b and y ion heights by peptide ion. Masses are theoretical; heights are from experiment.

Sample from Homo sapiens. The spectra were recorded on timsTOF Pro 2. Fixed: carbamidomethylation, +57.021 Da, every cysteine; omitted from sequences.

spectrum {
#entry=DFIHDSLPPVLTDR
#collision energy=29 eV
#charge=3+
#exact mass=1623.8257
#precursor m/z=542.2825
350.703: I = 87 [y6++]; 391.194: I = 42 [y3]; 399.229: I = 74 [y7++]; 463.224: I = 35 [b8++]; 504.278: I = 100 [y4];
513.246: I = 58 [b4]; 603.346: I = 72 [y5]; 628.273: I = 26 [b5]; 700.399: I = 42 [y6]; 715.305: I = 61 [b6];
828.389: I = 47 [b7]
}

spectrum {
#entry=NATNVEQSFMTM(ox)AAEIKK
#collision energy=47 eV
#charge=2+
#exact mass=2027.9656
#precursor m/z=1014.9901
275.208: I = 87 [y2]; 401.178: I = 74 [b4]; 500.246: I = 72 [b5]; 517.334: I = 56 [y4]; 588.372: I = 100 [y5];
629.289: I = 11 [b6]; 907.492: I = 35 [y8]; 991.448: I = 69 [b9]; 1038.532: I = 83 [y9]; 1272.633: I = 51 [y11];
1400.691: I = 48 [y12]; 1529.734: I = 84 [y13]
}

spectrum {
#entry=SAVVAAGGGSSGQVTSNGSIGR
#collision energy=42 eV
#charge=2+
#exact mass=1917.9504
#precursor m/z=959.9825
258.145: I = 74 [b3]; 357.213: I = 97 [b4]; 428.250: I = 74 [b5]; 499.287: I = 57 [b6]; 603.321: I = 63 [y6];
613.330: I = 52 [b8]; 690.353: I = 28 [y7]; 757.384: I = 49 [b10]; 791.401: I = 39 [y8]; 890.469: I = 49 [y9];
1029.496: I = 50 [b13]; 1075.549: I = 41 [y11]; 1128.564: I = 100 [b14]; 1162.581: I = 54 [y12]; 1306.635: I = 81 [y14];
1363.656: I = 61 [y15]; 1420.677: I = 72 [y16]; 1491.715: I = 57 [y17]
}

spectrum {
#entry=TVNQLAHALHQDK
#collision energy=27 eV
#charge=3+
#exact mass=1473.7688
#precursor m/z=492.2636
356.193: I = 24 [y6++]; 390.198: I = 40 [y3]; 527.257: I = 38 [y4]; 637.834: I = 100 [y11++]; 640.341: I = 41 [y5];
711.378: I = 46 [y6]; 835.442: I = 53 [b8]; 848.437: I = 55 [y7]; 919.474: I = 38 [y8]; 1032.558: I = 38 [y9]
}

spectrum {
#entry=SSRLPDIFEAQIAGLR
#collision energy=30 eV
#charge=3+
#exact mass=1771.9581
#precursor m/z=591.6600
288.203: I = 9 [y2]; 328.672: I = 17 [b6++]; 329.206: I = 19 [y6++]; 331.172: I = 14 [b3]; 345.224: I = 11 [y3];
364.724: I = 19 [y7++]; 385.214: I = 15 [b7++]; 416.262: I = 47 [y4]; 444.257: I = 16 [b4]; 458.748: I = 14 [b8++];
502.780: I = 26 [y9++]; 523.269: I = 26 [b9++]; 529.346: I = 100 [y5]; 541.309: I = 15 [b5]; 558.788: I = 15 [b10++];
622.817: I = 22 [b11++]; 656.336: I = 50 [b6]; 657.404: I = 63 [y6]; 665.362: I = 11 [y12++]; 679.359: I = 15 [b12++];
728.441: I = 49 [y7]; 769.420: I = 63 [b7]; 857.484: I = 44 [y8]; 916.489: I = 31 [b8]; 1004.552: I = 8 [y9];
1045.531: I = 30 [b9]; 1116.568: I = 10 [b10]; 1117.636: I = 11 [y10]; 1244.627: I = 18 [b11]
}

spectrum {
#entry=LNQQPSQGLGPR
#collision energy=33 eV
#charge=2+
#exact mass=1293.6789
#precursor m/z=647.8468
484.251: I = 56 [b4]; 499.299: I = 72 [y5]; 627.357: I = 22 [y6]; 811.442: I = 100 [y8]; 939.501: I = 62 [y9];
1067.559: I = 35 [y10]
}

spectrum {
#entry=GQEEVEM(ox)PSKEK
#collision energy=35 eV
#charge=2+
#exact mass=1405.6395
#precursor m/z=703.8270
404.250: I = 62 [y3]; 588.335: I = 84 [y5]; 735.371: I = 48 [y6]; 819.319: I = 100 [b7]; 1092.524: I = 62 [y9]
}

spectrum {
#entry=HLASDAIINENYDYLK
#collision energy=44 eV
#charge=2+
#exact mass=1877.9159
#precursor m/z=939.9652
423.260: I = 60 [y3]; 701.350: I = 68 [y5]; 708.367: I = 66 [b7]; 815.393: I = 40 [y6]; 821.452: I = 93 [b8];
944.436: I = 53 [y7]; 1058.479: I = 100 [y8]; 1171.563: I = 45 [y9]; 1628.780: I = 55 [y14]
}

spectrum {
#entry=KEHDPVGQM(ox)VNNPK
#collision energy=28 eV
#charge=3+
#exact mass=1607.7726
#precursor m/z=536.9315
304.145: I = 49 [b5++]; 395.204: I = 45 [b3]; 446.220: I = 47 [b8++]; 452.221: I = 100 [y8++]; 472.251: I = 69 [y4];
510.231: I = 96 [b4]; 519.737: I = 61 [b9++]; 550.282: I = 70 [y10++]; 571.320: I = 40 [y5]; 607.283: I = 40 [b5];
607.795: I = 71 [y11++]; 626.293: I = 88 [b11++]; 706.352: I = 74 [b6]; 718.355: I = 46 [y6]; 763.373: I = 38 [b7];
846.414: I = 58 [y7]; 891.432: I = 25 [b8]; 903.435: I = 43 [y8]; 1002.504: I = 4 [y9]
}

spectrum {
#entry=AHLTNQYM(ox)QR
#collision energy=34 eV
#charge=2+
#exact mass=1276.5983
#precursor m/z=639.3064
322.187: I = 79 [b3]; 423.235: I = 78 [b4]; 537.278: I = 77 [b5]; 855.378: I = 43 [y6]; 956.425: I = 67 [y7];
1069.510: I = 100 [y8]
}

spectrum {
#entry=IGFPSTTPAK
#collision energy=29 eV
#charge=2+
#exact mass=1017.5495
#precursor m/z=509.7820
315.203: I = 45 [y3]; 517.298: I = 56 [y5]; 604.330: I = 54 [y6]; 701.383: I = 86 [y7]; 848.451: I = 100 [y8];
905.473: I = 55 [y9]
}

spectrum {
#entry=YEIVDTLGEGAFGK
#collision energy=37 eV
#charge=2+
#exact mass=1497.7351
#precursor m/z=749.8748
293.113: I = 66 [b2]; 406.197: I = 76 [b3]; 479.261: I = 53 [y5]; 505.266: I = 52 [b4]; 620.293: I = 100 [b5];
665.325: I = 32 [y7]; 721.340: I = 39 [b6]; 891.446: I = 39 [b8]; 994.484: I = 37 [y10]; 1020.488: I = 46 [b9];
1077.510: I = 5 [b10]; 1093.552: I = 33 [y11]; 1148.547: I = 5 [b11]; 1206.636: I = 24 [y12]
}

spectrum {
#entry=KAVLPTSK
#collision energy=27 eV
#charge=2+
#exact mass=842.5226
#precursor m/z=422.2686
432.245: I = 100 [y4]; 545.329: I = 47 [y5]; 610.392: I = 37 [b6]; 644.398: I = 71 [y6]; 697.424: I = 70 [b7];
715.435: I = 91 [y7]
}

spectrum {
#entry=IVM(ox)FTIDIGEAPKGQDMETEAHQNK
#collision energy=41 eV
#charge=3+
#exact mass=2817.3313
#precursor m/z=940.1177
360.195: I = 82 [b3]; 507.264: I = 42 [b4]; 526.273: I = 92 [y4]; 608.311: I = 64 [b5]; 721.395: I = 54 [b6];
758.346: I = 58 [y13++]; 806.873: I = 75 [y14++]; 836.422: I = 59 [b7]; 842.391: I = 46 [y15++]; 935.423: I = 100 [y17++];
991.965: I = 91 [y18++]; 996.476: I = 68 [b18++]; 1049.479: I = 43 [y19++]; 1106.021: I = 46 [y20++]; 1230.079: I = 88 [y22++];
1279.599: I = 56 [b23++]; 1303.597: I = 77 [y23++]
}